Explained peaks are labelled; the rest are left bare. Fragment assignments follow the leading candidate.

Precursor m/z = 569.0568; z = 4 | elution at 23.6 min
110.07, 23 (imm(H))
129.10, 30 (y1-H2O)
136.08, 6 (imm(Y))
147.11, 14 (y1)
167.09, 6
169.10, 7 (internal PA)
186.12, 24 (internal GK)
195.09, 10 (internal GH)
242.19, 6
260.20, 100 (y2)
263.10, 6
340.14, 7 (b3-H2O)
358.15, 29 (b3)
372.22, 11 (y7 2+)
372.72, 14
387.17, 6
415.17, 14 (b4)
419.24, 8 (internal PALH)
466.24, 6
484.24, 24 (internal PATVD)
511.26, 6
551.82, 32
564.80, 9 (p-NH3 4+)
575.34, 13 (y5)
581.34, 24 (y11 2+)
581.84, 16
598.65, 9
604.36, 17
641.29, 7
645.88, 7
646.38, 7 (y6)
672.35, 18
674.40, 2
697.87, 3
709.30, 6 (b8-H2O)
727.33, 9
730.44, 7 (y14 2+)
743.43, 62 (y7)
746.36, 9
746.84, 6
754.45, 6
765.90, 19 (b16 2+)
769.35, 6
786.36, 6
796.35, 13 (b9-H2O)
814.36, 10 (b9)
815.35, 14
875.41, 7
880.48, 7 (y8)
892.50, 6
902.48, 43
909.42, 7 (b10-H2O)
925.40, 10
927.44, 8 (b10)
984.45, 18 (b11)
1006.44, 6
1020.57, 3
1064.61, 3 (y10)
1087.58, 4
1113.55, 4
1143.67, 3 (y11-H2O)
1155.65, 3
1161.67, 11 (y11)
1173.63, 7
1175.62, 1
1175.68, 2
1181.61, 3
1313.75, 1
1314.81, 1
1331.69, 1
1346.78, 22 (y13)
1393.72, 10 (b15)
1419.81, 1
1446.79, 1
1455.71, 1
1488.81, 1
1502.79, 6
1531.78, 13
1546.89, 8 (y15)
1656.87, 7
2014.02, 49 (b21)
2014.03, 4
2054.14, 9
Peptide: YGHGPGASSIGKPALHPATVDLK
Reliability: 99%
Modifications: none | Cleavages seen: 14 of 22 | Protein match: Pyrophosphate--fructose 6-phosphate 1-phosphotransferase subunit alpha (PFP-ALPHA, A0A2R6RM90) | Taxon: Actinidia chinensis

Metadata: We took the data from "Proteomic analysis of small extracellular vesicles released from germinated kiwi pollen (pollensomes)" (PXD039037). Material from Actinidia chinensis was analysed. Experimental condition: material: extracellular vesicles from pollen; treatment: germinated pollen; medium: germination medium (10% sucrose, boric acid, calcium nitrate). Enzyme: trypsin. Which instrument? TripleTOF 6600.